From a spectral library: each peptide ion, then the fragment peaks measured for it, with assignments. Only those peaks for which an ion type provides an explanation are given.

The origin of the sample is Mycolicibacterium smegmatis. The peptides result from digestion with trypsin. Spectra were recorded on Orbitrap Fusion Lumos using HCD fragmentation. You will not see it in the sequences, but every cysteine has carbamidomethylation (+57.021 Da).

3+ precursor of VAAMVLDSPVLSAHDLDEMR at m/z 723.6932
* 171.112 : 4646 <b2>
* 175.118 : 3484 <y1>
* 242.149 : 10000 <b3>
* 373.188 : 4724 <b4>
* 691.835 : 4919 <y12²⁺>
* 735.353 : 6250 <y13²⁺>
* 792.862 : 8828 <y14²⁺>
* 849.408 : 9272 <y15²⁺>
* 898.941 : 4639 <y16²⁺>
* 986.435 : 4231 <y8>
* 1073.469 : 4790 <y9>
* 1186.552 : 4324 <y10>
Probability correct: 0.99